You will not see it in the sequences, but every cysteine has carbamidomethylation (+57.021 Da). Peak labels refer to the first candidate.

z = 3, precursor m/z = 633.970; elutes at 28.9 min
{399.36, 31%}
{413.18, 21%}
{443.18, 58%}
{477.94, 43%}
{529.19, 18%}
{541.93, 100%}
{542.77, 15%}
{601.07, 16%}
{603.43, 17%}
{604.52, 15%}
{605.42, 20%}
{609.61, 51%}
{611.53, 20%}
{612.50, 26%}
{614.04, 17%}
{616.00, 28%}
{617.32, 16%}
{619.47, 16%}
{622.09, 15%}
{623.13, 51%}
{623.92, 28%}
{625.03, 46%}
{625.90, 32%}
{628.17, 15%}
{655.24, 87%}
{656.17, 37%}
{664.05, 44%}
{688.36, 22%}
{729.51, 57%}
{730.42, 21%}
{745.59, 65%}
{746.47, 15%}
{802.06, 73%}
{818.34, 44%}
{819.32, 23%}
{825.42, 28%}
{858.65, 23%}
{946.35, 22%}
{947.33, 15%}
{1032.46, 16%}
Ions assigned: b9²⁺ (541.93) | y5 (655.24) | y3 (443.18) | b12²⁺ (729.51) | b10²⁺ (623.13) | y6 (818.34) | b8²⁺ (477.94) | y5 M+1 (656.17) | b7 (825.42) | y6 M+1 (819.32) | b6 (688.36) | y7 (946.35) | b7²⁺ (413.18) | y8-H2O²⁺ (529.19) | parent-H2O³⁺ (628.17) | y7 M+1 (947.33)
Candidate: FRDVLGHEQYPDHMR (very likely, 90%)
Calculated mass: 1898.8846 Da
Intensity explained: 49%
Cleavages seen: 6 of 14
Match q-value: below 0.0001
Species: Mus musculus

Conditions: Sample origin: Mus musculus. Experimental condition: material: pulmonary artery smooth muscle cells; genotype: BMPR2 mutant, PERK conditional knockout; treatment: hypoxia. The enzyme used for digestion was trypsin. Acquired on Orbitrap Fusion ETD. Fragment m/z values are accurate only to about 0.5.